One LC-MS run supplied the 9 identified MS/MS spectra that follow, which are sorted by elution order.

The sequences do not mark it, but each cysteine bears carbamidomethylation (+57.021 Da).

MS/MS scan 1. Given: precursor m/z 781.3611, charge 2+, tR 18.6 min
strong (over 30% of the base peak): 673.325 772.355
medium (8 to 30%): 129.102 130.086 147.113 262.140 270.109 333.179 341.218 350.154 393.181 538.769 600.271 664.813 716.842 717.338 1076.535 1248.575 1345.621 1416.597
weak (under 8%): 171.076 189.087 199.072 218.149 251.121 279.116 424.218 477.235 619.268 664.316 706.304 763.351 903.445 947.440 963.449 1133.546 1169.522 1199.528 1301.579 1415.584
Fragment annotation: [(129.10, "y1-H2O"), (130.09, "y1-NH3"), (147.11, "y1"), (189.09, "a2"), (199.07, "b2-H2O"), (262.14, "y2"), (270.11, "internal PGD"), (393.18, "y3"), (538.77, "y9^2+"), (619.27, "y5"), (664.32, "y12-H2O^2+"), (664.81, "y12-NH3^2+"), (673.33, "y12^2+"), (706.30, "y6"), (716.84, "y13^2+"), (717.34, "y13^2+ isotope"), (772.36, "prec-H2O^2+"), (963.45, "y8"), (1076.54, "y9"), (1169.52, "b11"), (1248.58, "y11"), (1345.62, "y12"), (1415.58, "b13"), (1416.60, "b13 isotope")]
First choice: ESPGDLTRSPEMDK
Confidence in the match: firm, 99%
Could also be: none

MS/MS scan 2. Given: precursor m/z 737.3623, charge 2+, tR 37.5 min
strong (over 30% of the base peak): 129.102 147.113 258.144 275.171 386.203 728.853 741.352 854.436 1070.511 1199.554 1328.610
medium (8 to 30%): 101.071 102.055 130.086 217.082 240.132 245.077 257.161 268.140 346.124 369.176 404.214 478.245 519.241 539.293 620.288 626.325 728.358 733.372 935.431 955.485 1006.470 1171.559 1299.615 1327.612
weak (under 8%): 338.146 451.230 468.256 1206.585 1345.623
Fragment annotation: [(101.07, "imm Q"), (102.06, "imm E"), (129.10, "y1-H2O"), (130.09, "y1-NH3"), (147.11, "y1"), (217.08, "internal TD"), (245.08, "internal DE"), (257.16, "y2-H2O"), (258.14, "y2-NH3"), (268.14, "b2"), (275.17, "y2"), (338.15, "b3-NH3"), (346.12, "internal TDE"), (386.20, "y3-H2O"), (404.21, "y3"), (451.23, "b4-NH3"), (468.26, "b4"), (478.25, "b9^2+"), (519.24, "y4"), (539.29, "b5"), (620.29, "y5"), (626.33, "b6"), (728.36, "prec-H2O^2+"), (728.85, "prec-NH3^2+"), (733.37, "y6"), (741.35, "b7"), (854.44, "b8"), (935.43, "y8"), (955.49, "b9"), (1006.47, "y9"), (1070.51, "b10"), (1171.56, "a11"), (1199.55, "b11"), (1206.59, "y11"), (1299.62, "a12"), (1327.61, "b12"), (1328.61, "b12 isotope")]
First choice: (-17.03)-QRSLASDITDEQK
Confidence in the match: firm, 99%
Could also be: none

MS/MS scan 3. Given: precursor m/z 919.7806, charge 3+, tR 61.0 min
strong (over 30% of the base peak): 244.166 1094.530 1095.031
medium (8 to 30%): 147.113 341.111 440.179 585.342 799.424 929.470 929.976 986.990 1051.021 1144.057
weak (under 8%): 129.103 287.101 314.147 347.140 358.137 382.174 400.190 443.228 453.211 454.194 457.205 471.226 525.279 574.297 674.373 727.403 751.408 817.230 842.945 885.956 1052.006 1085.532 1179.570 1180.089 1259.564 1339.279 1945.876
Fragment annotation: [(129.10, "y1-H2O"), (147.11, "y1"), (244.17, "y2"), (287.10, "internal GND"), (358.14, "internal GNDA"), (382.17, "b4-H2O"), (400.19, "b4"), (443.23, "a5"), (453.21, "b5-H2O"), (454.19, "b5-NH3"), (471.23, "b5"), (585.34, "y7"), (885.96, "y19^2+"), (929.47, "y20^2+"), (929.98, "y20^2+ isotope"), (986.99, "y21^2+"), (1051.02, "y22^2+"), (1085.53, "y23-H2O^2+"), (1094.53, "y23^2+"), (1095.03, "y23^2+ isotope"), (1144.06, "y24^2+"), (1179.57, "y25^2+")]
First choice: LGNDAVSQDSSSPALSGVERSDGGGAVPK
Confidence in the match: good, 90%
Could also be: none

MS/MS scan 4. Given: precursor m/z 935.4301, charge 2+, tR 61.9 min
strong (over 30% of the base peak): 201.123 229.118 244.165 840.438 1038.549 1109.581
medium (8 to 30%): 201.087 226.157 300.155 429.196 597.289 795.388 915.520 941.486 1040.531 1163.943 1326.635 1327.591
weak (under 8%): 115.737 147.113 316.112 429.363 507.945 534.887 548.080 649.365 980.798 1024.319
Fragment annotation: [(147.11, "y1"), (201.09, "internal AE"), (201.12, "a2"), (226.16, "y2-H2O"), (229.12, "b2"), (244.17, "y2"), (300.16, "b3"), (316.11, "internal AEN(+0.98)"), (429.20, "b4"), (597.29, "internal PEEQL"), (840.44, "y7"), (941.49, "y8"), (1038.55, "y9"), (1109.58, "y10"), (1326.64, "y12")]
First choice: DIAEN(+0.98)GCAPTPEEQLPK
Confidence in the match: firm, 99%
Could also be: none

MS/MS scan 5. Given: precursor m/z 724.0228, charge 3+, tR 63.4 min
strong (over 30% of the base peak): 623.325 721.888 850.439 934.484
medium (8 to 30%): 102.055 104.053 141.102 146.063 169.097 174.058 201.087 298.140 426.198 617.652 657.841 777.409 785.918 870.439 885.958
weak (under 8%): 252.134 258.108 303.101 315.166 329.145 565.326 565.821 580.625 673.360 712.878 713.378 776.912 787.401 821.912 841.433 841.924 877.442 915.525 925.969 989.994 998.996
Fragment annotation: [(102.06, "imm E"), (104.05, "imm M"), (141.10, "internal PA-CO"), (146.06, "a1"), (169.10, "internal PA"), (174.06, "b1"), (201.09, "internal AE"), (258.11, "internal EQ"), (298.14, "internal EPA"), (303.10, "b2"), (329.15, "internal AEQ"), (426.20, "internal PAEQ"), (565.33, "y10^2+"), (623.33, "y17^3+"), (673.36, "y12^2+"), (712.88, "y13-H2O^2+"), (713.38, "y13-NH3^2+"), (721.89, "y13^2+"), (776.91, "y14-H2O^2+"), (777.41, "y14-NH3^2+"), (785.92, "y14^2+"), (841.43, "y15-H2O^2+"), (841.92, "y15-NH3^2+"), (850.44, "y15^2+"), (877.44, "y16-NH3^2+"), (885.96, "y16^2+"), (925.97, "y17-NH3^2+"), (934.48, "y17^2+"), (989.99, "y18-H2O^2+")]
First choice: (+42.01)-MEPAEQPSELVSAEGRNRK
Confidence in the match: good, 90%
Could also be: none

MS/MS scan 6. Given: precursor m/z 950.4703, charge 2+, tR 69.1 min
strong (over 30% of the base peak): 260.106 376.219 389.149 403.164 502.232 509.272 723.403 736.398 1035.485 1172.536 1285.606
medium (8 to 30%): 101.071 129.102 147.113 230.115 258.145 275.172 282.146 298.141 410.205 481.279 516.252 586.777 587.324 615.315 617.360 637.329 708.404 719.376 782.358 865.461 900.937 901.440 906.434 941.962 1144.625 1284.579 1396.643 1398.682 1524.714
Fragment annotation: [(101.07, "imm Q"), (129.10, "y1-H2O"), (147.11, "y1"), (230.12, "internal QT"), (258.15, "y2-NH3"), (260.11, "b2"), (275.17, "y2"), (376.22, "y3"), (389.15, "b3"), (403.16, "internal CEL"), (502.23, "b4"), (516.25, "internal CELL"), (586.78, "y9^2+"), (587.32, "a5"), (615.32, "b5"), (617.36, "y5"), (865.46, "b7"), (900.94, "y14^2+"), (901.44, "y14^2+ isotope"), (906.43, "y7"), (941.96, "prec-NH3^2+"), (1035.49, "y8"), (1172.54, "y9"), (1285.61, "y10"), (1396.64, "b11"), (1524.71, "b12")]
First choice: VCELLLHECELQTQK
Confidence in the match: firm, 99%
Could also be: none

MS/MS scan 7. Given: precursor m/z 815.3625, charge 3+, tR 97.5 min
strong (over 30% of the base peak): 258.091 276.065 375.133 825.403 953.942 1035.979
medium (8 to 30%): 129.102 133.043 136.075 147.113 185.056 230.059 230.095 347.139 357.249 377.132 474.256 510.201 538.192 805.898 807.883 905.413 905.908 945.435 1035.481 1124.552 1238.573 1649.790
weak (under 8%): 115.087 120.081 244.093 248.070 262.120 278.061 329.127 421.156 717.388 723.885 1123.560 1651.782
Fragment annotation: [(120.08, "imm F"), (129.10, "y1-H2O"), (133.04, "a1"), (136.08, "imm Y"), (147.11, "y1"), (230.10, "internal PC-CO"), (248.07, "a2"), (258.09, "internal PC"), (276.07, "b2"), (347.14, "a3"), (375.13, "b3"), (421.16, "internal YPC"), (474.26, "y4"), (510.20, "a4"), (538.19, "b4"), (717.39, "y6"), (825.40, "y14^2+"), (905.41, "y15^2+"), (905.91, "y15^2+ isotope"), (945.44, "y16-NH3^2+"), (953.94, "y16^2+"), (1035.48, "y17^2+"), (1035.98, "y17^2+ isotope"), (1123.56, "y9"), (1238.57, "y10"), (1649.79, "y14")]
First choice: CDVYPCPNTVDCFVSRPTEK
Confidence in the match: firm, 99%
Could also be: none

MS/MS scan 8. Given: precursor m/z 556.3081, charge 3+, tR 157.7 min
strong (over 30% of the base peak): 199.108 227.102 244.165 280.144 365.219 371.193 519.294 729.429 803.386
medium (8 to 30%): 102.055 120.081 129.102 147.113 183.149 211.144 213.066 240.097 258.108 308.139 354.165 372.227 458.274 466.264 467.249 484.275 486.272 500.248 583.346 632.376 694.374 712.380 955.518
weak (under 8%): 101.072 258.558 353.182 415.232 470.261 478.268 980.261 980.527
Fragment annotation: [(101.07, "a1"), (102.06, "imm E"), (120.08, "imm F"), (129.10, "y1-H2O"), (147.11, "y1"), (183.15, "internal PL-CO"), (199.11, "internal EP-CO"), (211.14, "internal PL"), (227.10, "internal EP"), (240.10, "b2-H2O"), (244.17, "y2"), (258.11, "b2"), (353.18, "b3-H2O"), (354.17, "b3-NH3"), (365.22, "y7^2+"), (371.19, "b3"), (372.23, "y4"), (415.23, "internal PLFG"), (466.26, "b4-H2O"), (467.25, "b4-NH3"), (478.27, "y9^2+"), (484.28, "b4"), (486.27, "internal PLFGA"), (519.29, "y5"), (583.35, "b5"), (632.38, "y6"), (694.37, "b6-H2O"), (729.43, "y7"), (955.52, "y9")]
First choice: QEILVEPEPLFGAPK
Confidence in the match: firm, 99%
Could also be: none

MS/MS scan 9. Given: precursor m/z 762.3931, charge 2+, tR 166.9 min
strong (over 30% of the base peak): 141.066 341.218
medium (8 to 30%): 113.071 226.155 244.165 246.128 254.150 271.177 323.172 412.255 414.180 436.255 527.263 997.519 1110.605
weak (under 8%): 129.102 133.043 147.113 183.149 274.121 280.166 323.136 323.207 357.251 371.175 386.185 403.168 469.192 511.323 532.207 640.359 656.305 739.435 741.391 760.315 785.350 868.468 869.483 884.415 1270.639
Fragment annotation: [(113.07, "a1"), (129.10, "y1-H2O"), (133.04, "imm C(cam)"), (141.07, "b1"), (147.11, "y1"), (226.16, "a2"), (244.17, "y2"), (246.13, "internal LC-CO"), (254.15, "b2"), (274.12, "internal LC"), (323.21, "y3-H2O"), (341.22, "y3"), (386.19, "a3"), (412.26, "y4"), (414.18, "b3"), (511.32, "y5"), (527.26, "b4"), (532.21, "internal CIEE"), (656.31, "b5"), (739.44, "y7"), (785.35, "b6"), (884.42, "b7"), (997.52, "y9"), (1110.61, "y10"), (1270.64, "y11")]
First choice: (+43.01)-PLCIEEVEVAPPK
Confidence in the match: firm, 99%
Could also be: none

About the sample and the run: The sample is from Homo sapiens. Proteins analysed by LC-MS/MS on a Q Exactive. The sample: method: Q Exactive, LC-MS/MS. Enzyme: trypsin. Fragmentation was carried out by HCD.